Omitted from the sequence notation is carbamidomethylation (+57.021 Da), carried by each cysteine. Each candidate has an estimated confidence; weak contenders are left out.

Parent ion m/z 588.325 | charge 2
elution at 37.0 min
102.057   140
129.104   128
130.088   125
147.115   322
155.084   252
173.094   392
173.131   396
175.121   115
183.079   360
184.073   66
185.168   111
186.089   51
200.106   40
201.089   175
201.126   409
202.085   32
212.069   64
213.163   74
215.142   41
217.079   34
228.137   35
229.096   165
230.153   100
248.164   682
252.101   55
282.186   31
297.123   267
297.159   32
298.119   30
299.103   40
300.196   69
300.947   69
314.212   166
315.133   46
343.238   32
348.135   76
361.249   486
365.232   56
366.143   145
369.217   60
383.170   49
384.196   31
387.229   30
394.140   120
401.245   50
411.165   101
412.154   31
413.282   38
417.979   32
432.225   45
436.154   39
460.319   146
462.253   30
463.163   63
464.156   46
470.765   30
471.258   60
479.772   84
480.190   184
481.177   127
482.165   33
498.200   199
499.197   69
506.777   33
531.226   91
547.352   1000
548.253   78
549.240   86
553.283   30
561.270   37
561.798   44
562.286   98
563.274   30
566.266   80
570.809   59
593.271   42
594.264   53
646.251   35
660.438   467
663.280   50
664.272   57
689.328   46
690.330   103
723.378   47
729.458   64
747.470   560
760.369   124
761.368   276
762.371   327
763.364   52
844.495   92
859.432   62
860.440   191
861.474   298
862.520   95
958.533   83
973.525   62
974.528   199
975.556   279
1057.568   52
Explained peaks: 147.115 [y1] | 248.164 [y2] | 361.249 [y3] | 460.319 [y4] | 547.352 [y5] | 660.438 [y6] | 747.470 [y7] | 975.556 [y9] | 201.089 [b2] | 315.133 [b3] | 129.104 [y1-H2O] | 130.088 [y1-NH3] | 230.153 [y2-H2O] | 343.238 [y3-H2O] | 729.458 [y7-H2O] | 365.232 [y7-H2O²⁺] | 844.495 [y8-NH3] | 958.533 [y9-NH3] | 479.772 [y9-NH3²⁺] | 183.079 [b2-H2O] | 297.123 [b3-H2O] | 411.165 [b4-H2O] | 412.154 [b4-NH3] | 498.200 [b5-H2O] | 102.057 [a1] | 173.094 [a2] | 184.073 [internal-NS-H2O] | 185.168 [internal-VI-CO] | 186.089 [internal-AN] | 202.085 [internal-NS] | 213.163 [internal-VI] | 215.142 [internal-IT] | 229.096 [internal-NN] | 282.186 [internal-ISV-H2O] | 300.196 [internal-ISV] | 387.229 [internal-SISV] | 401.245 [internal-SVIT]
What it could be:
#1 EANNSISVITK (prob. 0.99)
PTMs: none
Elemental formula: C49H86N14O19
Bonds covered: 9 of 10
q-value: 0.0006
Protein match: DUF948 domain-containing protein (RAK27_06810, A0AAW9JXK2)
Residues: 42-52
Measured neutral mass: 1174.635 Da
Order not shown by the fragments: E1-A2
Probable co-eluting peptide: SIIVAQEAADR, 2+, precursor 586.83. Ions: 175.121 [y1] | 201.126 [b2] | 314.212 [b3] | 413.282 [b4] | 432.225 [y4] | 561.270 [y5] | 689.328 [y6] | 760.369 [y7]

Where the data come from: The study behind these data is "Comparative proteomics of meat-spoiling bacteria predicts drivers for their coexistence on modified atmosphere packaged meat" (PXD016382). Experimental condition: material: bacterial cells; medium: meat simulation medium; time: exponential growth phase. Enzymatic digestion was performed using trypsin. Instrument: Q Exactive HF-X; fragmentation: HCD.